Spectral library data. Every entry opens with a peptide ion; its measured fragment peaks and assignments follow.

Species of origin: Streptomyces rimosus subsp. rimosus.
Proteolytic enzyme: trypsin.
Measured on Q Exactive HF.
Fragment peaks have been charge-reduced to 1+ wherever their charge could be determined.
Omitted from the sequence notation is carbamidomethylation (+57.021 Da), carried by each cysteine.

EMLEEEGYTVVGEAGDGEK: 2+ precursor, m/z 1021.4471
147.113=4.8 y1
167.082=4.3
175.120=4.7
185.093=10.1
215.140=5.1 internal LE-CO
233.096=24.8 a2
241.083=9.8 internal EE-H2O
243.081=5.0 b2-H2O
243.134=22.3 internal LE
259.093=20.5 internal EE
261.091=46.2 b2
303.178=4.4
316.114=7.0 internal EEG
328.169=6.1
333.178=21.8 y3
356.165=20.8 b3-H2O
370.126=6.4 internal EEE-H2O
372.177=14.9 internal LEE
374.175=15.8 b3
388.136=10.9 internal EEE
427.145=5.1
433.171=4.4
448.206=7.4 y4
485.207=8.6 b4-H2O
501.225=4.2
503.217=11.4 b4
505.227=27.9 y5
558.250=4.6 y6-H2O
562.215=3.9
563.285=9.7
564.287=13.8
576.264=42.9 y6
614.248=4.8 b5-H2O
632.255=5.0 b5
687.298=5.7 y7-H2O
705.309=13.0 y7
715.288=4.3
744.317=6.9 y8-H2O
762.328=100.0 y8
800.309=4.1 b7-H2O
861.396=72.5 y9
900.979=4.9
957.491=8.7
960.466=34.4 y10
1003.496=3.9
1043.502=4.1 y11-H2O
1061.513=61.7 y11
1136.574=5.6
1224.580=22.8 y12
1263.584=5.9 y13-H2O
1264.162=4.8
1281.600=68.8 y13
1363.709=5.3
1392.633=9.8 y14-H2O
1410.642=31.2 y14
1521.671=8.7 y15-H2O
1539.686=29.8 y15
1650.709=5.9 y16-H2O
1668.729=18.1 y16
1725.779=6.7
1781.820=6.8 y17
2040.971=50.5
2427.234=14.5
2654.361=8.2
Certainty: 0.99

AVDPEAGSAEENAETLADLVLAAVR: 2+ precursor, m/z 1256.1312
175.119=23.4 y1
199.108=9.9 internal PE-CO
213.087=11.6 internal DP
227.103=36.2 internal PE
274.188=12.7 y2
286.139=17.1 b3
298.140=40.2 internal PEA
304.162=23.7
325.188=11.2
342.130=26.3 internal DPE
345.225=33.2 y3
355.162=10.9 internal PEAG
413.167=13.0 internal DPEA
416.262=37.3 y4
438.272=11.2
442.194=9.2 internal PEAGS
470.188=11.0
475.183=9.6
495.222=10.4
512.236=21.2 b5
529.346=57.8 y5
583.273=27.4 b6
610.247=11.4
628.260=9.2
628.416=27.7 y6
640.294=15.8 b7
642.272=15.0
660.335=15.6
665.400=8.9
727.326=19.3 b8
741.499=55.6 y7
757.299=8.1
771.313=11.9
775.358=11.5
778.483=11.8
798.363=13.9 b9
856.526=37.8 y8
886.358=10.0
927.403=8.8 b10
927.565=59.9 y9
956.391=10.7
975.475=15.7
1040.647=39.9 y10
1056.449=10.8 b11
1090.494=17.6
1141.696=69.1 y11
1203.587=13.8
1270.741=67.3 y12
1341.778=59.7 y13
1389.666=13.7
1455.819=81.3 y14
1566.849=13.6 y15-H2O
1584.864=77.8 y15
1695.895=11.6 y16-H2O
1713.904=88.4 y16
1784.942=72.6 y17
1871.974=50.9 y18
1911.977=12.4 y19-NH3
1928.999=100.0 y19
1930.982=21.1
2000.047=18.0 y20
2190.102=10.9
2208.113=29.7 y22-H2O
2226.128=89.0 y22
Certainty: 0.99